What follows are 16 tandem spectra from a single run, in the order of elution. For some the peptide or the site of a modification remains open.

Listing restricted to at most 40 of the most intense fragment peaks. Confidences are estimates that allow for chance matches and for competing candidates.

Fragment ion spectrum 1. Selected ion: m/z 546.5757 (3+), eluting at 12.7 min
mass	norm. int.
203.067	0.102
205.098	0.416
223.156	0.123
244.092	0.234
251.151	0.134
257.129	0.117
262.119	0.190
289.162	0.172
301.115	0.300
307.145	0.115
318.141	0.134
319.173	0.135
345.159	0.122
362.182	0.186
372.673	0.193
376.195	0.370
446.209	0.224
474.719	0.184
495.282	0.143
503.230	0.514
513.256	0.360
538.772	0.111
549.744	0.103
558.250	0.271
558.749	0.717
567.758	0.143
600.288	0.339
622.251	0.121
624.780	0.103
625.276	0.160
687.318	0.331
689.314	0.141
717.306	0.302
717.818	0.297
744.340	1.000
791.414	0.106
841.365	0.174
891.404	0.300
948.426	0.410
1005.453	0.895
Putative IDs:
1) GFGGADQGGFGSSH(+57.02)SGR, 0.55
What each peak is:
744.340	y7
1005.453	y10
558.749	y11-NH3++
503.230	y10++
205.098	b2
948.426	y9
513.256	y4
600.288	y5
687.318	y6
717.306	y15++
891.404	y8
301.115	int. DQG
558.250	y11-H2O++
244.092	int. DQ
446.209	y8++
372.673	y7++
262.119	b3
474.719	y9++
319.173	y3
257.129	y4++

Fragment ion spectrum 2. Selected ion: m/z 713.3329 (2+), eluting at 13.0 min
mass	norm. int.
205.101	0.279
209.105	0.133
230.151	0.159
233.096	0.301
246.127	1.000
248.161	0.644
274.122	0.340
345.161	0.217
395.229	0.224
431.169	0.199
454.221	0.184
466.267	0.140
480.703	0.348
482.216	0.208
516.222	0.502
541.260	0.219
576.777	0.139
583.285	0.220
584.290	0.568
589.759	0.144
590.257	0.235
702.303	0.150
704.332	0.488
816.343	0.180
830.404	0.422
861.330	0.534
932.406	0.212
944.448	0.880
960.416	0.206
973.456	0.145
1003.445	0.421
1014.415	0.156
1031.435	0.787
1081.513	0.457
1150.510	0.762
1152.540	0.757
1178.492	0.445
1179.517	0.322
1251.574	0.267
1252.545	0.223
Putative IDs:
1) C(+57.02)LAHNGGEVAFTK + a sodium ion in place of a proton (+21.982 Da) (site open), 0.90
Taxon: Galleria mellonella
What each peak is:
246.127	a2
944.448	y9
1031.435	b10
1152.540	y11
248.161	y2
861.330	b8
516.222	b10++
704.332	p-H2O++
1081.513	y10
830.404	y8
1003.445	a10
480.703	b9++
274.122	b2
395.229	y3
541.260	y10++
345.161	b3
482.216	b4
431.169	b8++
454.221	a4
230.151	y2-H2O
1014.415	b10-NH3
589.759	b11++
466.267	y4
576.777	y11++
209.105	int. AH

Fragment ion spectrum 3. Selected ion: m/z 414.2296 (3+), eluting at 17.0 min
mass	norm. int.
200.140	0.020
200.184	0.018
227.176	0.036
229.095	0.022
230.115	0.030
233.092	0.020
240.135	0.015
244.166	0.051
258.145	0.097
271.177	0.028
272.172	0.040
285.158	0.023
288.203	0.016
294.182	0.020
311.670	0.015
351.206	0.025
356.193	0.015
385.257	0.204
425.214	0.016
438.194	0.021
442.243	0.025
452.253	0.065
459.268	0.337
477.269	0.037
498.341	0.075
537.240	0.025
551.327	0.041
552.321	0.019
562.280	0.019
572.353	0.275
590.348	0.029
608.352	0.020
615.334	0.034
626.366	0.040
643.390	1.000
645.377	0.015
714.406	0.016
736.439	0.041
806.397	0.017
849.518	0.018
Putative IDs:
1) YNNLK(+57.02)VTGFK, 0.40
What each peak is:
452.253	y4
551.327	y5
736.439	y6
351.206	y3
294.182	y2
849.518	y7

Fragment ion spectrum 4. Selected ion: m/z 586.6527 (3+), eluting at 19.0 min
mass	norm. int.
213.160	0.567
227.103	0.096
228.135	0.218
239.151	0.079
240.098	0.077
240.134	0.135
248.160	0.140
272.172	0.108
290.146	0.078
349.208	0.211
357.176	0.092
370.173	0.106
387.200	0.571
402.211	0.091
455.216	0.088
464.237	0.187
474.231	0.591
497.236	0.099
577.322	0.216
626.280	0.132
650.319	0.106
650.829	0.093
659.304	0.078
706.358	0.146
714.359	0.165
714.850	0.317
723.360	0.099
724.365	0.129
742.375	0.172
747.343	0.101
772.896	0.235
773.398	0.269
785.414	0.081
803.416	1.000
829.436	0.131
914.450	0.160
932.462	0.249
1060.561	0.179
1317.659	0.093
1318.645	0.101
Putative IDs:
1) VLVQEQKEPELDTTK via the M+1 peak, 0.99
Modified residues: none; Taxon: Galleria mellonella
What each peak is:
803.416	y7
213.160	b2
714.850	y12-NH3++
773.398	y13++ isotope
932.462	y8
772.896	y13++
228.135	int. VQ
577.322	y5
349.208	y3
464.237	y4
1060.561	y9
714.359	y12-H2O++
914.450	y8-H2O
706.358	y6
248.160	y2
829.436	y14++
650.319	y11-H2O++
723.360	y12++
227.103	int. EP
1317.659	y11
357.176	int. VQE
402.211	y7++
455.216	int. PELD
785.414	y7-H2O

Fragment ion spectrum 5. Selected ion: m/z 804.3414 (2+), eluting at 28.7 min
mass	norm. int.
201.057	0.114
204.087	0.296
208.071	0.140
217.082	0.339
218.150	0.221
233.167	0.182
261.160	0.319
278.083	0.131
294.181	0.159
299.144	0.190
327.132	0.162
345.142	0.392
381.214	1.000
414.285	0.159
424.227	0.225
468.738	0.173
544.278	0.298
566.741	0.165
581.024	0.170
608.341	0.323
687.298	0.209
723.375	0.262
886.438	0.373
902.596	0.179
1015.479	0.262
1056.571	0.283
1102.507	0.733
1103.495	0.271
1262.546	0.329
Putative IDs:
1) SEQC(+57.02)SEYDNISFK via the M+1 peak, 0.99
Modified residues: carbamidomethylation on C4; Taxon: Galleria mellonella
What each peak is:
381.214	y3
1102.507	y9
345.142	b3
886.438	y7
217.082	b2
1262.546	y10
608.341	y5
723.375	y6
1015.479	y8
687.298	y11-NH3++
327.132	b3-H2O
294.181	y2

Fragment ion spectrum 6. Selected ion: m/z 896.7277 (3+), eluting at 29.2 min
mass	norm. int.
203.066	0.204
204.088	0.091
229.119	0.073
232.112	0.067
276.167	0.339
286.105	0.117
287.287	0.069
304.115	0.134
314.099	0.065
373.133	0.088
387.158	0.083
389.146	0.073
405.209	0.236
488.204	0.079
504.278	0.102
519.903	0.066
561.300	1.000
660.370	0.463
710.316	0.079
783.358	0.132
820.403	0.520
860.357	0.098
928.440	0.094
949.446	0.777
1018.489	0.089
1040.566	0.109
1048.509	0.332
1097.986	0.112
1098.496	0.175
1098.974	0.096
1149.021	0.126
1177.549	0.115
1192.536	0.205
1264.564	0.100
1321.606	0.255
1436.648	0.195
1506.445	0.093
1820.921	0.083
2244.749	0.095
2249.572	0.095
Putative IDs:
1) SDTSTC(+57.02)QN(+0.98)LDKDGSEVEC(+57.02)VGVETR via the M+1 peak, 0.40
2) SDTSTC(+57.02)QNLDKDGSEVEC(+57.02)VGVETR via the M+2 peak, 0.40
3) SDTSTC(+57.02)Q(+0.98)NLDKDGSEVEC(+57.02)VGVETR via the M+1 peak, 0.10
Taxon: Galleria mellonella
What each peak is under the best match:
561.300	y5
949.446	y8
820.403	y7
660.370	y6
276.167	y2
1048.509	y9
1321.606	y12
405.209	y3
1192.536	y21++
203.066	b2
1436.648	y13
1098.496	y19++
304.115	b3
1149.021	y20++
286.105	b3-H2O
1177.549	y10
504.278	y4
1264.564	y11
373.133	b4-H2O
710.316	y13-NH3++
229.119	int. N(+0.98)L

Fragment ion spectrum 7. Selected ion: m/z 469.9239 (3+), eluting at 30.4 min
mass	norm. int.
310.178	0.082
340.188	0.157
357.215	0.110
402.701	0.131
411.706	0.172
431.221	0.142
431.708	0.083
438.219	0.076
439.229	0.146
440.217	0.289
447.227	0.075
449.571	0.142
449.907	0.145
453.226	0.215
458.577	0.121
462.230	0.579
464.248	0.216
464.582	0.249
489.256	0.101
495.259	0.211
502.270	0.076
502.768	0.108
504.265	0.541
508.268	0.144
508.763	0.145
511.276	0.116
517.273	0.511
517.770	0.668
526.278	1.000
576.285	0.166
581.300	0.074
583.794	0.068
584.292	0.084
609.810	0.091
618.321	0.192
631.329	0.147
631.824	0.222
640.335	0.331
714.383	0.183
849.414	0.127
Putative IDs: unknown

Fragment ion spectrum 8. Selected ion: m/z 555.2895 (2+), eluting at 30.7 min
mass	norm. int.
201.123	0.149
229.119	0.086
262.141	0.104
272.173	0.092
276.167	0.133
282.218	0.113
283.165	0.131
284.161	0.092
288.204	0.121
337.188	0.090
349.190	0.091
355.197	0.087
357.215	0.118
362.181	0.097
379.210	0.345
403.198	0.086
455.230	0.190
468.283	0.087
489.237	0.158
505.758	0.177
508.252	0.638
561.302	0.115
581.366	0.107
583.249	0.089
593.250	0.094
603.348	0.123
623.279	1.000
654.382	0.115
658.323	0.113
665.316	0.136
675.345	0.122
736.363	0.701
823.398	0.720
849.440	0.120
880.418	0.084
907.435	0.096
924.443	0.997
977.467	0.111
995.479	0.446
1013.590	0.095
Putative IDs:
1) LATSLDEFGR via the M+1 peak, 0.99
Modified residues: none; Taxon: Galleria mellonella
What each peak is:
623.279	y5
924.443	y8
823.398	y7
736.363	y6
508.252	y4
995.479	y9
379.210	y3
489.237	y9-H2O++
201.123	int. SL
977.467	y9-H2O
362.181	y3-NH3
355.197	b4-H2O
468.283	b5-H2O
229.119	int. LD
403.198	y7-H2O++

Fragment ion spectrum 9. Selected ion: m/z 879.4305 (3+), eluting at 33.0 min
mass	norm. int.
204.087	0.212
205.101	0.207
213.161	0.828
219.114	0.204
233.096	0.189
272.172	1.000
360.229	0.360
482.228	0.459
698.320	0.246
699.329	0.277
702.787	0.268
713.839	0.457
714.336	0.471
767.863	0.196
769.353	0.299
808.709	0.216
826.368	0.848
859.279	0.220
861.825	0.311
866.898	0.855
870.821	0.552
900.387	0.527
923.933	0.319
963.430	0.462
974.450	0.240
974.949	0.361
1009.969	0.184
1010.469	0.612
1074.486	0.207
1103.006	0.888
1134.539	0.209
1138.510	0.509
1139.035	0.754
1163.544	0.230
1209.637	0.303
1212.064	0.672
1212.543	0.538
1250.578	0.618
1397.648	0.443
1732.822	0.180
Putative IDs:
1) VLFAGEATNPTHFSTVHGASESGYR via the M+1 peak, 0.99
Modified residues: none; Taxon: Galleria mellonella
What each peak is:
1103.006	y21++
866.898	y16++
826.368	y8
213.161	b2
1212.064	y23++
1250.578	y12
1010.469	y19++ isotope
1138.510	y22++
963.430	y9
482.228	y4
1397.648	y13
974.949	y18++ isotope
360.229	b3
923.933	y17++
769.353	y7
699.329	y13++
698.320	y6
974.450	y18++
1163.544	y11
1074.486	y20++
219.114	int. FA
767.863	y14++
1009.969	y19++
1732.822	y16

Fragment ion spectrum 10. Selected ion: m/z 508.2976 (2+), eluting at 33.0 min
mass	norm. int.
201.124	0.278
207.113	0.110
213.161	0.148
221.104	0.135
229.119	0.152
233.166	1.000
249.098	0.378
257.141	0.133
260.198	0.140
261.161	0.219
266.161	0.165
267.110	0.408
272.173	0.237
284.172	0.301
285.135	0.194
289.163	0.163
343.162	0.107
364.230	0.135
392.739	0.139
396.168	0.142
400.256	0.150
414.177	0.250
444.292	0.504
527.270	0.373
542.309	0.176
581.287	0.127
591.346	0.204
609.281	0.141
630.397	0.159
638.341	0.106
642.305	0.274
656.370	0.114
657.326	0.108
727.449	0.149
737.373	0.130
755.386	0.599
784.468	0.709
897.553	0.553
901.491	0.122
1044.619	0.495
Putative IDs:
1) LDNDIALLK via the M+1 peak, 0.95
Modified residues: none
What each peak is:
755.386	b7
201.124	a2
642.305	b6
229.119	b2
260.198	y2
737.373	b7-H2O
901.491	y8
343.162	b3

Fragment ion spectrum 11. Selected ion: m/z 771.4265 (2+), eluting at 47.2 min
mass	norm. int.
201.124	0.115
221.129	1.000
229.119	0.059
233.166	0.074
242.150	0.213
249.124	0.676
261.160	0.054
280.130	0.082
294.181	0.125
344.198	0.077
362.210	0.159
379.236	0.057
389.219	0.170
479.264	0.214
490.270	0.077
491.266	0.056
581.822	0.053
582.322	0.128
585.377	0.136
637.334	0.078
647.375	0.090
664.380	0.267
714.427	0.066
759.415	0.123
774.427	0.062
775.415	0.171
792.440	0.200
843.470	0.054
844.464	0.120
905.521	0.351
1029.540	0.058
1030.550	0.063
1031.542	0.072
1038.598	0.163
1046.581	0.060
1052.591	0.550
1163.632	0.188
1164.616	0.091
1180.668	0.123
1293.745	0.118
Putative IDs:
1) TFLQFLQK(+57.02)GQFK, 0.75
What each peak is:
221.129	a2
249.124	b2
1052.591	y8
905.521	y7
664.380	y5
479.264	y4
242.150	int. LQ
792.440	y6
1163.632	y9-NH3
775.415	y6-NH3
389.219	int. FLQ
362.210	b3
582.322	y9-NH3++
294.181	y2
1180.668	y9
1293.745	y10
647.375	y10++
637.334	b5
490.270	b4
344.198	b3-H2O
233.166	int. FL-CO
1046.581	b8-NH3
261.160	int. FL

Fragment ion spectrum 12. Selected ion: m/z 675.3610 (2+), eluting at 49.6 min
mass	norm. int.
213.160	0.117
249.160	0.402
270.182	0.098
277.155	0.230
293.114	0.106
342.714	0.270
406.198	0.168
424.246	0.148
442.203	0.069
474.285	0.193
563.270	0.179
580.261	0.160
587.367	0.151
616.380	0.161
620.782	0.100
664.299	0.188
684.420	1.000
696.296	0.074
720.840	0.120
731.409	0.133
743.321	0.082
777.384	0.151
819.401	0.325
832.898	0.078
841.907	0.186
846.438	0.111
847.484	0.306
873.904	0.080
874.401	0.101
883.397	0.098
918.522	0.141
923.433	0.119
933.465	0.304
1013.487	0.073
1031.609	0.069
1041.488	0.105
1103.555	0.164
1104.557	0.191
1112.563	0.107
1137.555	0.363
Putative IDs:
1) VLGFSN(+0.98)DILTNR, 0.99
Modified residues: deamidation on N6; Mass error: +6.5 ppm; Taxon: Galleria mellonella
What each peak is:
1137.555	y10
933.465	y8
616.380	y5
731.409	y6
213.160	b2
846.438	y7
270.182	b3

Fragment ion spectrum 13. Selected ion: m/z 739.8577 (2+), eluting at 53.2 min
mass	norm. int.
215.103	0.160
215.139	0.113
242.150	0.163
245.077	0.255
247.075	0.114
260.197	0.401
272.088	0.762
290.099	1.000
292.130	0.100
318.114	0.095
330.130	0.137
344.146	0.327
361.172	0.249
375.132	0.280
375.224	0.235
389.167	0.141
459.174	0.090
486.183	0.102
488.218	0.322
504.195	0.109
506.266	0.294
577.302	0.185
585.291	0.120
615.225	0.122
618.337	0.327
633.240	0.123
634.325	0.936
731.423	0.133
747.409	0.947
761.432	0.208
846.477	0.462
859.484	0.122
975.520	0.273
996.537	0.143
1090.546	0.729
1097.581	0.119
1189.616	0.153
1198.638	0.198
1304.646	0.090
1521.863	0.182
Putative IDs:
1) SSDVDEVLGAMDIK, 0.99
Modified residues: none; Mass error: +2.6 ppm; Taxon: Galleria mellonella
What each peak is:
290.099	b3
747.409	y7
634.325	y6
272.088	b3-H2O
1090.546	y10
846.477	y8
260.197	y2
344.146	int. VDE
506.266	y4
375.132	int. GAMD
975.520	y9
245.077	int. DE
361.172	a4
375.224	y3
577.302	y5
242.150	int. LGA
215.103	int. DV
1189.616	y11
389.167	b4
330.130	int. DVD
633.240	b6
615.225	b6-H2O
247.075	int. MD
504.195	b5
486.183	b5-H2O
318.114	int. AMD
1304.646	y12
459.174	int. DVDE

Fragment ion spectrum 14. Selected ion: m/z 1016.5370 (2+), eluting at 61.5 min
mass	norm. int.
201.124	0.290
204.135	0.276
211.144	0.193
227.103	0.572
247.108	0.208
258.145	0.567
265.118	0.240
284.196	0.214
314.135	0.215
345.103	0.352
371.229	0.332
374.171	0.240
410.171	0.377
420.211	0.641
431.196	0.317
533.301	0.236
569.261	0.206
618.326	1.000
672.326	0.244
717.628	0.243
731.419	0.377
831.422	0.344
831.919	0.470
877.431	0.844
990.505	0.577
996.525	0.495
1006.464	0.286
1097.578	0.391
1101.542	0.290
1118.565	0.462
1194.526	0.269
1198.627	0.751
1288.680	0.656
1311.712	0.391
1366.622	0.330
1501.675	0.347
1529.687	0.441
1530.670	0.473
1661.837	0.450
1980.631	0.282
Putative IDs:
1) LGISPEFGLQITNEISEK(+57.02), 0.30
2) LGISPEFGLQITNEISE(+57.02)K, 0.05
What each peak is under the best match:
877.431	y7
1288.680	y11
420.211	y3
990.505	y8
258.145	int. GIS
831.919	y14++ isotope
1118.565	y9
1661.837	y14
831.422	y14++
371.229	b4
1101.542	y9-NH3
204.135	y1
374.171	int. PEF
533.301	y4
314.135	int. SPE
284.196	b3

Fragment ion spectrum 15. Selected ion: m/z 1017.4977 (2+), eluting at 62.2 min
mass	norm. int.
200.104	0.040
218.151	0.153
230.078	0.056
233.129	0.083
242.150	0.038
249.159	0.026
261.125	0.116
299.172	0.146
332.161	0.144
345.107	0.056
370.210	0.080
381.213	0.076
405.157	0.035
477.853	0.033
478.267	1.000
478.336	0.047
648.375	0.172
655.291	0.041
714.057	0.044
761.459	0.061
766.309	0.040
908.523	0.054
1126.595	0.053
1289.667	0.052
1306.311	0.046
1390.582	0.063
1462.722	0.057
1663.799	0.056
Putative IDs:
1) GLQASDGDYSMFLGIPYAK via the M+1 peak, 0.99
Modified residues: none
What each peak is:
478.267	y4
648.375	y6
218.151	y2
299.172	b3
332.161	int. PYA
261.125	int. PY
233.129	int. PY-CO
370.210	b4
381.213	y3
761.459	y7
908.523	y8
1126.595	y10
1289.667	y11
200.104	int. QA
242.150	int. LQ

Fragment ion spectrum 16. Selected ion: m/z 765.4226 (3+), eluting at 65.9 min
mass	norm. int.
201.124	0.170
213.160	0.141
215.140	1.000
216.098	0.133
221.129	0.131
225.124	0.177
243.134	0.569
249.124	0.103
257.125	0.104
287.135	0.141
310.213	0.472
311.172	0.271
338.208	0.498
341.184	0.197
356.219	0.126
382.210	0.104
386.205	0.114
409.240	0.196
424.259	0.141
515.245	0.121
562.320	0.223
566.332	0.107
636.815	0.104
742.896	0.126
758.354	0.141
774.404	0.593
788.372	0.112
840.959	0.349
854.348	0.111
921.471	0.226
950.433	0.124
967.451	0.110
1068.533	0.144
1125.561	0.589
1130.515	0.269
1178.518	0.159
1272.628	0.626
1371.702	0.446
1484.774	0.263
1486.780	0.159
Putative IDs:
1) ELIAANPVIVFGFFPDKESAK via the M+2 peak, 0.98
Modified residues: none; Taxon: Galleria mellonella
What each peak is:
215.140	a2
1272.628	y11
774.404	y7
1125.561	y10
243.134	b2
338.208	b3-H2O
310.213	int. PVI
1371.702	y12
840.959	y15++
311.172	int. NPV
1484.774	y13
921.471	y8
562.320	y5
341.184	int. PDK
409.240	b4-H2O
225.124	b2-H2O
201.124	y2-NH3
1068.533	y9
213.160	int. VI
424.259	int. NPVI
356.219	b3
742.896	y13++
257.125	int. AAN
636.815	y11++
382.210	int. ANPV

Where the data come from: Organism of origin: Galleria mellonella. The study asks whether wax worm (Galleria mellonella larva) saliva and its enzymes oxidize and depolymerize polyethylene. Saliva proteins were profiled by shotgun proteomics, and fractions from size exclusion and ion exchange chromatography were analysed to narrow down candidate oxidases. Experimental condition: material: saliva; time: larva; medium: beeswax. Protease used: trypsin. Acquisition instrument: Q Exactive HF.